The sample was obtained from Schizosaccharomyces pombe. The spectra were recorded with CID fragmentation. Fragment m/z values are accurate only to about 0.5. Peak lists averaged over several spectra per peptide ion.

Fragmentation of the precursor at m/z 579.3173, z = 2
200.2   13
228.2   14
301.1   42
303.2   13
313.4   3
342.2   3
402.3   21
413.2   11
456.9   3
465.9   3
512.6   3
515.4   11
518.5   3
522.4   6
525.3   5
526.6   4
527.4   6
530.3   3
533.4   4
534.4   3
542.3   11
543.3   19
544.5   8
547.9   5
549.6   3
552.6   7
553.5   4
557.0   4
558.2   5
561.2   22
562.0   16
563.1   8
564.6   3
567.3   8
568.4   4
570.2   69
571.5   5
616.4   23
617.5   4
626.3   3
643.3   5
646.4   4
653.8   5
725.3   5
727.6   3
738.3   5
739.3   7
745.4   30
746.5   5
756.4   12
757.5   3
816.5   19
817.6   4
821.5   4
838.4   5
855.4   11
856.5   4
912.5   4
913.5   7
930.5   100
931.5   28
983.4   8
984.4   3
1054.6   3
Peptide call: NINAETLVQR, probability 0.99
PTMs: none; Formula: C48H84N16O17; Explained intensity: 68%; Backbone bonds with an ion: 9 of 9; From protein: Chromodomain helicase hrp3 (hrp3, O14139); Order not fixed by the main ion series: none
Ion assignments: {"y8": 930.5, "p-18^2": 570.2, "y6": 745.4, "y8 iso1": 931.5, "y5": 616.4, "y3": 402.3, "y7": 816.5, "b2": 228.2, "a2": 200.2, "y2": 303.2, "b7": 756.4, "b8": 855.4, "b4": 413.2, "b5": 542.3, "y4": 515.4, "b9": 983.4, "y8-17": 913.5, "b7-17": 739.3, "y9^2": 522.4, "b5-17": 525.3, "b6": 643.3, "b8-17": 838.4, "y6 iso1": 746.5, "b7-18": 738.3, "y7 iso1": 817.6, "y5 iso1": 617.5, "y8-18": 912.5, "b8 iso1": 856.5, "b6-17": 626.3, "b3": 342.2, "b9 iso1": 984.4, "y8^2": 465.9, "b7 iso1": 757.5}